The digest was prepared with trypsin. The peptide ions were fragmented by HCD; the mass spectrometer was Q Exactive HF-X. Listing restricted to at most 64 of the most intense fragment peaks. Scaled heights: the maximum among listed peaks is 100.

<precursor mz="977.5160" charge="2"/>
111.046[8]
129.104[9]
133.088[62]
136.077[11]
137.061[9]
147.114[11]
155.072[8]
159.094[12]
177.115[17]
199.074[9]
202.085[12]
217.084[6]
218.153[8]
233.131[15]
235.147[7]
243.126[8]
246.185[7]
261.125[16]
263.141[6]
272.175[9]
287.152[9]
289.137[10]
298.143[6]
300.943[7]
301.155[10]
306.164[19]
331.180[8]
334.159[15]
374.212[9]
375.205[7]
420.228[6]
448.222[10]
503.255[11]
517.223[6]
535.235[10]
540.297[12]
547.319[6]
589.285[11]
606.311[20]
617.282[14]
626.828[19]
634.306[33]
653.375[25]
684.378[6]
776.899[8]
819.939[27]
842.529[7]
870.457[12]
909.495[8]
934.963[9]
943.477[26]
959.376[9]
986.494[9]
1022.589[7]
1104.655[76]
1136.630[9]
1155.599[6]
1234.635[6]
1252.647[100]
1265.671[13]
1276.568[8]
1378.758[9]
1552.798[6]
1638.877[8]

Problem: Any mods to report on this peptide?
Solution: No.

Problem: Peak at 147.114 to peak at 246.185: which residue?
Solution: gap=99.071; residue=valine (V); residue mass=99.068

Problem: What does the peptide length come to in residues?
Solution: 16 amino acid residues.

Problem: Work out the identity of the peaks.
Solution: 147.114 y1 | 246.185 y2 | 653.375 y5 | 909.495 y7 | 1022.589 y8 | 1136.630 y9 | 1265.671 y10 | 1378.758 y11 | 1638.877 y13 | 819.939 y13^2 | 217.084 b2 | 129.104 y1-H2O | 199.074 b2-H2O | 298.143 b3-H2O | 136.077 Y immonium

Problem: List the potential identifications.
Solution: ESVPYLENLQQPFYVK, confident

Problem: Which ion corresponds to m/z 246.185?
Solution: You are looking at y2 at m/z 246.185, which corresponds to the last 2 residues (VK), charge 1+.

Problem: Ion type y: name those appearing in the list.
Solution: y1, y2, y5, y7, y8, y9, y10, y11 and y13.